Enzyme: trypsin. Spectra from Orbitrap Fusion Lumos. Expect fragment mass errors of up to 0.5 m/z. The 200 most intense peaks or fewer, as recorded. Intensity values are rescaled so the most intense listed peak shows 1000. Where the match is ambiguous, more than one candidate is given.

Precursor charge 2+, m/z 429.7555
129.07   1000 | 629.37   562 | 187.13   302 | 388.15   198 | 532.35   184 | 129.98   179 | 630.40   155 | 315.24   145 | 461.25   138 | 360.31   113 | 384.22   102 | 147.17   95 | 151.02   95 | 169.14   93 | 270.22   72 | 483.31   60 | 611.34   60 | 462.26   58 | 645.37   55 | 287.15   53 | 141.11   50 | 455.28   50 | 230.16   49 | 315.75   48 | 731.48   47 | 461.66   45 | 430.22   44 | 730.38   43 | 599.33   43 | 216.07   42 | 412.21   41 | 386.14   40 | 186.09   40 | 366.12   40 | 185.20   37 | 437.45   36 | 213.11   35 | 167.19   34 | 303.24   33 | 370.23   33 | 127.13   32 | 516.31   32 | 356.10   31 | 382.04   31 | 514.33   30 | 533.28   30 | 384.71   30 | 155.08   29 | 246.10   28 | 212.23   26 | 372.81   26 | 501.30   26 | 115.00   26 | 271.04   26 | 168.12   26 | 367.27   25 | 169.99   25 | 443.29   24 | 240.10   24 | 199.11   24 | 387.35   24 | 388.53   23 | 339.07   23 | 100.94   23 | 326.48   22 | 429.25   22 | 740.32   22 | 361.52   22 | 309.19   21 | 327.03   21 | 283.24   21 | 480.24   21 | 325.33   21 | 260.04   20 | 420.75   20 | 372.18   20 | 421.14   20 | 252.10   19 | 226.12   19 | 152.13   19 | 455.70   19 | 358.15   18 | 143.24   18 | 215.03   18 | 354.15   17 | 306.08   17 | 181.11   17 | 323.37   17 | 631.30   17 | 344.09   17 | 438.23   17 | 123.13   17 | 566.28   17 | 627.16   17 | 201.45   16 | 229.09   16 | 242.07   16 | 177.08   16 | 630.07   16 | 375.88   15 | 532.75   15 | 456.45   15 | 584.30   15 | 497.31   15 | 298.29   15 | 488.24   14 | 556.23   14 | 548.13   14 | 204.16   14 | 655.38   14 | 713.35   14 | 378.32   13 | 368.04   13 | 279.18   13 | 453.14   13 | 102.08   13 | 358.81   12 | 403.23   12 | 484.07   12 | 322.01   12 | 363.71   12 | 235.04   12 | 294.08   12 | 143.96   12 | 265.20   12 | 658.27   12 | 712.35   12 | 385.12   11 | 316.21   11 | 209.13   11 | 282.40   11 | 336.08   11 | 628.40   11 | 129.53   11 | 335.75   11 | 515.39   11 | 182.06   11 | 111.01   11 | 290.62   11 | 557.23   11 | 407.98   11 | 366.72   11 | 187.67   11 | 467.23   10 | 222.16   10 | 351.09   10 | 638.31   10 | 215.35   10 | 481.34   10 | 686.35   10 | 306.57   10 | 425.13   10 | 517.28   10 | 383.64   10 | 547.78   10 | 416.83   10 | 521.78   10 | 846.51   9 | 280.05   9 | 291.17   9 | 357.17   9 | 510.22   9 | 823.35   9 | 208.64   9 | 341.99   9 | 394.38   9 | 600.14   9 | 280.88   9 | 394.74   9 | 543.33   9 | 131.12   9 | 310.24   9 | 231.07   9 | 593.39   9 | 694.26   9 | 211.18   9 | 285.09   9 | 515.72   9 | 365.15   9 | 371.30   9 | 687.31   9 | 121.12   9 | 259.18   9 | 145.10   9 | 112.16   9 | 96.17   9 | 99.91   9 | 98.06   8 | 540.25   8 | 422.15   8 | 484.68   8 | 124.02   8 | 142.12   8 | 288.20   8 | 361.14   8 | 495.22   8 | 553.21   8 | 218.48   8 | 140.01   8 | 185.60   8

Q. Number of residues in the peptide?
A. Number of residues: 9.

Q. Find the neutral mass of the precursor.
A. Subtract 1.00728 from the m/z and multiply the result by 2: 857.496 Da.

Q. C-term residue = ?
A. Lysine (K).

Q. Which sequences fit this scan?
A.
- KTPATGGVK: 99%

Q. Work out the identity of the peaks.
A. 129.07 -> y1-H2O; 147.17 -> y1; 212.23 -> b2-H2O; 213.11 -> b2-NH3; 230.16 -> b2; 246.10 -> y2; 303.24 -> y3; 309.19 -> b3-H2O; 315.24 -> y7^2; 360.31 -> y4; 361.14 -> y4 M+1; 443.29 -> y5-H2O; 461.25 -> y5; 514.33 -> y6-H2O; 515.39 -> y6-H2O M+1; 532.35 -> y6; 611.34 -> y7-H2O; 629.37 -> y7; 730.38 -> y8

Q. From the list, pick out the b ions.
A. b2.

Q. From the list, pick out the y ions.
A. y1, y2, y3, y4, y5, y6, y7 and y8.